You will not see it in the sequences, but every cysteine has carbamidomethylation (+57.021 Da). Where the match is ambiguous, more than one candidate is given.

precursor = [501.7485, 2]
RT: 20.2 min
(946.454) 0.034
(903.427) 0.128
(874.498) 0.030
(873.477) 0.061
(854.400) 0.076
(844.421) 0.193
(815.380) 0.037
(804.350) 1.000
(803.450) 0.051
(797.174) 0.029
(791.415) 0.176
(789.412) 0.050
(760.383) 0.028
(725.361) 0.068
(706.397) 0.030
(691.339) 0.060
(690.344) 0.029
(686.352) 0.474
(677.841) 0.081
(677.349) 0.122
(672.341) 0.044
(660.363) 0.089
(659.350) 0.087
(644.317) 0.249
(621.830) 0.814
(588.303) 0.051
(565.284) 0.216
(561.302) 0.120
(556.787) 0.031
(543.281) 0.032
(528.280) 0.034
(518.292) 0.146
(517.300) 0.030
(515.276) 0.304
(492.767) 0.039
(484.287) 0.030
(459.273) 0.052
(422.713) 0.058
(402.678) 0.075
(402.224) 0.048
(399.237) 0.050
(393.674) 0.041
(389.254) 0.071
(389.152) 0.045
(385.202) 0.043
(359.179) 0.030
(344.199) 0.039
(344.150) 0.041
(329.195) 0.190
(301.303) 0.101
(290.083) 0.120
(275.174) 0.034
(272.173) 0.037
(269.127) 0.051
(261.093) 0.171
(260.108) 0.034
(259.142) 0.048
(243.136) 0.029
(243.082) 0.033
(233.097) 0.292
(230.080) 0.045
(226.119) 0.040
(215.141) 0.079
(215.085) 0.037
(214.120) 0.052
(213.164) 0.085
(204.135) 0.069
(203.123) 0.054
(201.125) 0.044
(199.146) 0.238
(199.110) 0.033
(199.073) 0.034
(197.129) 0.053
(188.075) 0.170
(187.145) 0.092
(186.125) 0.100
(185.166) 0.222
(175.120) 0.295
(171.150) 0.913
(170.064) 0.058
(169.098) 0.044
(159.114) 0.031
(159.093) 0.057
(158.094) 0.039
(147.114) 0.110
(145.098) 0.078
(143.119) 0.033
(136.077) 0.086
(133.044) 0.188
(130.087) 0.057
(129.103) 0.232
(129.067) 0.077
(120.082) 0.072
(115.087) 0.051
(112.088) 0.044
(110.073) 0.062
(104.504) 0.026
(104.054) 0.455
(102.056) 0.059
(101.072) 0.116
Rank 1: VVCEWGPR [99%]
Modified residues: only the fixed ones
Elemental formula: C44H67N13O12S
Calculated mass: 1001.4753 Da
Error: +7.1 ppm
Intensity explained: 34%
Cleavages seen: 7 of 7
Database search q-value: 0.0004
Source protein: Interleukin-6 receptor subunit alpha (IL6R, P08887)
Location: 130-137
Protein's organism: Homo sapiens
Peptide ends: one end was not made by the enzyme
Residues whose order the peaks leave open: none
Fragment matches: Imm-E = 102.06, Imm-R-17 = 112.09, Imm-C(cam) = 133.04, y1-17 = 158.09, Imm-W = 159.09, a2 = 171.15, y1 = 175.12, b2 = 199.15, y2 = 272.17, y3 = 329.20, b3 = 359.18, int VCE = 389.15, y6-18^2 = 393.67, y6^2 = 402.68, y4 = 515.28, y5 = 644.32, y6 = 804.35, y7 = 903.43

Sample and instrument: Species sampled: Homo sapiens. Recorded for this sample: material: explant culture medium; clinical group: normal (Collins grade 0-1); treatment: mechanical injury + TNF-alpha/IL-6/sIL-6R; dose: 60% strain impact; 25 ng/mL TNF-alpha + 50 ng/mL IL-6 + 250 ng/mL sIL-6R; time: pooled medium days 3-21; medium: low-glucose phenol red-free DMEM. Proteins were cut into peptides with trypsin. Spectra were acquired by HCD fragmentation; the instrument was Q Exactive HF-X.